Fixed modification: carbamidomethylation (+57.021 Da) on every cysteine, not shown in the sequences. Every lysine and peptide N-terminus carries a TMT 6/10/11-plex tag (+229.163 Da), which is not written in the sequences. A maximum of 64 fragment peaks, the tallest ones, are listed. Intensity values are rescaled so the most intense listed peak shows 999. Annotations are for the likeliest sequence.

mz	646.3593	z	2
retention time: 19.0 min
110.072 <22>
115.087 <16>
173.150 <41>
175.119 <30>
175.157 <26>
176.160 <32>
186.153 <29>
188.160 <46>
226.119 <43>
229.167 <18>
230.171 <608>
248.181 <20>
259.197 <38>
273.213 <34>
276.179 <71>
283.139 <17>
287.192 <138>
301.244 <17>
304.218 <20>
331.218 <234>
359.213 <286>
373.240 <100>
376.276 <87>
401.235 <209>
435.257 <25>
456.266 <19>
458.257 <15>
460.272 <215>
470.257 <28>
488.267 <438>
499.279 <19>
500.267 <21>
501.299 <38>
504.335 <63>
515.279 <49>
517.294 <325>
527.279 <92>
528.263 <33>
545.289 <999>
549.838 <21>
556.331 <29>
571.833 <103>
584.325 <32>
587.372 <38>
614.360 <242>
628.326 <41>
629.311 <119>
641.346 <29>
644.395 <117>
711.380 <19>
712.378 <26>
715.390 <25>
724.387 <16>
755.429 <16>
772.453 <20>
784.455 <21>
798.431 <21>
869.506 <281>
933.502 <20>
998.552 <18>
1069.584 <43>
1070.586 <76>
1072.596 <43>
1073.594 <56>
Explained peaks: 230.17 tag ion, 331.22 a1, 359.21 b1, 376.28 y1, 456.27 b2, 504.34 y2, 556.33 a3, 584.33 b3, 587.37 y3-CH4SO, 614.36 prec-CH4SO^2, 641.35 b4, 644.40 y4-CH4SO, 724.39 b5-CH4SO, 772.45 y5-CH4SO, 869.51 y6-CH4SO, 933.50 y6
Top candidate: EPQGM[Oxidation]QK (confidence 0.90)
Modified residues: oxidation on M5 | Formula: C49[13C]8H96N12[15N]2O17S | Monoisotopic mass: 1290.7008 Da | Matched intensity: 35% | Cleavages seen: 6 of 6 | Source protein: Muscular LMNA-interacting protein (Mlip, Q5FW52) | Position in protein: 109-115

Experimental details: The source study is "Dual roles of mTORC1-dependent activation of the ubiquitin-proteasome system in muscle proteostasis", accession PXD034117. The origin of the sample is Mus musculus. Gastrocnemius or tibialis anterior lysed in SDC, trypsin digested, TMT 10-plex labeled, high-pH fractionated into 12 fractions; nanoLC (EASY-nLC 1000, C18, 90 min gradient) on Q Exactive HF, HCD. Sample details: material: skeletal muscle. The proteins underwent trypsin digestion. Measurements were performed with Q Exactive HF as the instrument.